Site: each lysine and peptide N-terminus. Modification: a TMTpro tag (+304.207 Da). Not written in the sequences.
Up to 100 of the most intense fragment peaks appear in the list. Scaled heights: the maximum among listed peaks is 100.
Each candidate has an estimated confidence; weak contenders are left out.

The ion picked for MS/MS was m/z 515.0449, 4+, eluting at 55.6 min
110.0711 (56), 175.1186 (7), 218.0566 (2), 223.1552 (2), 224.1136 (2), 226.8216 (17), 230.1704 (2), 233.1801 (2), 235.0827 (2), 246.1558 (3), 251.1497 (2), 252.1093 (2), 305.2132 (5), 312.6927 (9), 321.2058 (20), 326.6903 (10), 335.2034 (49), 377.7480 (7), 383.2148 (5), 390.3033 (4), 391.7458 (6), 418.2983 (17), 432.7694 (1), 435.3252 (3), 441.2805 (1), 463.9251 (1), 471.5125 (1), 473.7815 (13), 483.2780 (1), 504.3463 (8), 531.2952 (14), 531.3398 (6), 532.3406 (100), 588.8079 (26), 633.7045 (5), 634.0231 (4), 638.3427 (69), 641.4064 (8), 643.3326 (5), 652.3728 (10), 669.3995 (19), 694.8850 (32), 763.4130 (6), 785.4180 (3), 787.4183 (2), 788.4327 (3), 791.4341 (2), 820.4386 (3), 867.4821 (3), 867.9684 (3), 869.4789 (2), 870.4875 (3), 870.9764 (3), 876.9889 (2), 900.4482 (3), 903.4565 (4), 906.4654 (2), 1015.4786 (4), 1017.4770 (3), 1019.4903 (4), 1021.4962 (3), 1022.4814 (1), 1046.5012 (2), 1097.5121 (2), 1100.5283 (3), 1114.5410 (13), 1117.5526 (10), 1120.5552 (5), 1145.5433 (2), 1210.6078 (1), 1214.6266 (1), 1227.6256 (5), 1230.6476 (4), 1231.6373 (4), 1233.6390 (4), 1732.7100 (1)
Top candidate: LNHLVDDKMHAR (confidence 0.99)
PTMs: only the fixed ones
Molecular formula: C77[13C]14H151N23[15N]4O24S
Precursor mass error: +0.4 ppm
Cleavages seen: 10 of 11
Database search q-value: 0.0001
Precursor neutral mass: 2056.150 Da
Residues the ladder does not order: K8-M9
Peak identities: 532.3406 b2, 638.3427 y8(2+), 110.0711 H immonium, 335.2034 b3(2+), 694.8850 y9(2+), 588.8079 y7(2+), 669.3995 b3, 418.2983 b1, 531.2952 y6(2+), 473.7815 y5(2+), 326.6903 b3-17(2+), 652.3728 b3-17, 504.3463 a2, 641.4064 a3, 175.1186 y1, 391.7458 b4(2+), 763.4130 y10(2+), 305.2132 tag ion, 383.2148 y3, 390.3033 a1, 246.1558 y2, 820.4386 y11(2+), 252.1093 NH internal, 223.1552 HL-28 internal, 251.1497 HL internal, 224.1136 NH-28 internal, 441.2805 b5(2+), 432.7694 b5-17(2+)

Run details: The enzyme used for digestion was trypsin. Acquired on Orbitrap Fusion Lumos.